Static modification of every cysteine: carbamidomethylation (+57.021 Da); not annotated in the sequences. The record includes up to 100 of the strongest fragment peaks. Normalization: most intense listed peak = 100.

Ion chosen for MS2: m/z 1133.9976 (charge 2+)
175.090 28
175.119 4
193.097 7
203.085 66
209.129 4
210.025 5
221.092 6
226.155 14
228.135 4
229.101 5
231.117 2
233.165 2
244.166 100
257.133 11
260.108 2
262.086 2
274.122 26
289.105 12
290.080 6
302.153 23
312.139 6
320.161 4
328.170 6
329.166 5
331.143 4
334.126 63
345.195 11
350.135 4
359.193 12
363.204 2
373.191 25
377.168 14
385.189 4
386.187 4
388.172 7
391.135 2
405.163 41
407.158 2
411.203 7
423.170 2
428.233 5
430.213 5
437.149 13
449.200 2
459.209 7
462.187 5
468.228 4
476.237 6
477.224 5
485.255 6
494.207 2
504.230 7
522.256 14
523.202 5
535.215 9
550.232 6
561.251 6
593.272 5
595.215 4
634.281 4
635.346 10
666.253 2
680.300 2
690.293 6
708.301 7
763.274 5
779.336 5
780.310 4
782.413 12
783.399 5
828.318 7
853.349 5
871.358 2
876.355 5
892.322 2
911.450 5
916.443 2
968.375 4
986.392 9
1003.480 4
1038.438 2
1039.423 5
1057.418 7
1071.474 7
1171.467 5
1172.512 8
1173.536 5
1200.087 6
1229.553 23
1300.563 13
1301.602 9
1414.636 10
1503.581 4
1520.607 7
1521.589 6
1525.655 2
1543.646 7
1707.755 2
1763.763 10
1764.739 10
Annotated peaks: y(2) +PK (244.166), y(3) +D (359.193), y(4) +Y (522.256), y(5) +L (635.346), y(6) +F (782.413), y(7) +E (911.450), y(8) +C (1071.474), y(10) +GT (1229.553), y(12) +NA (1414.636), y(15) +GYE (1763.763), b(2) +MA (203.085), b(3) +M (334.126), b(4) +A (405.163), b(5) +V (504.230), b(6) +G (561.251), b(8) +YE (853.349), b(10) +NA (1038.438), y(2)-H2O (226.155), y(13)-H2O (1525.655), a(2) (175.090), a(4) (377.168), a(5) (476.237), int. GY-CO (193.097), int. GY (221.092), int. AVG (228.135), int. TC (262.086), int. AMA (274.122), int. CE (290.080), int. MAV (302.153), int. VGY (320.161), int. GYE (350.135), int. AMAV (373.191), int. YEN (407.158), int. CEF (437.149), int. VGYE (449.200), int. CEFL (550.232)
Top candidate: MAMAVGYENAGTCEFLYDPK (secure)
PTMs: only the fixed ones
Explained intensity: 63%
Source protein: Acetyl-coA carboxylase (BN1205_071180, V4YZX5)
Protein positions: 491-510
Protein's organism: Toxoplasma gondii
Measured neutral mass: 2265.981 Da

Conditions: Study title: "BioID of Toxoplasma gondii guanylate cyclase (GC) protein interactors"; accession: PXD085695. Derived from Toxoplasma gondii RH. Conditions of this sample: strain: RH; material: tachyzoites (purified from human foreskin fibroblasts); treatment: biotin 160 µM; time: 18 h; medium: D10 medium on human foreskin fibroblasts; extract: streptavidin pull-down of biotinylated proteins, on-bead trypsin digest. The digestion used trypsin. Note that the instrument was Q Exactive.